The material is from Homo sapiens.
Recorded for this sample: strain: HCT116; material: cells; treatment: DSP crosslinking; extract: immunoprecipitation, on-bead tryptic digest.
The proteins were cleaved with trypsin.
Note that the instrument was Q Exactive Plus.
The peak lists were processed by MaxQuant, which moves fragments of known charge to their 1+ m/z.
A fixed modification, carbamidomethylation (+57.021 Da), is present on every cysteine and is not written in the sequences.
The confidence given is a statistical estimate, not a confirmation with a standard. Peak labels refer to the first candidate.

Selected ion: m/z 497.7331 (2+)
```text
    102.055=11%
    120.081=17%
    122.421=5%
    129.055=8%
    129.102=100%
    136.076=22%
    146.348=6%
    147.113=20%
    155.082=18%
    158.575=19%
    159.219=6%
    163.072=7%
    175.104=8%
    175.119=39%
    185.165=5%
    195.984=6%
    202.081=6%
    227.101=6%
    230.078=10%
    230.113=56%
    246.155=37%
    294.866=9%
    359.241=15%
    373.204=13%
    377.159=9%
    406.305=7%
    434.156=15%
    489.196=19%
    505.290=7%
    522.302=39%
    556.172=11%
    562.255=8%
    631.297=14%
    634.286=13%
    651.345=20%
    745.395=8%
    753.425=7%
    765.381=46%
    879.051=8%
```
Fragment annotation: y1 = 175.119; y2 = 246.155; y3 = 359.241; y4 = 522.302; y5 = 651.345; y6 = 765.381; b2 = 230.078; a2 = 202.081; immonium E = 102.055; immonium Y = 136.076
Likeliest peptide: DNNEYIAR
P(correct): 0.99
Calculated mass: 993.4516 Da | Mass error: +0.1 ppm | Bond coverage: 6 of 7 | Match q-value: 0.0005 | Protein match: RING finger protein 145 (RNF145, Q96MT1) | Precursor neutral mass: 993.452 Da | Stretches of unproven order: D1-N2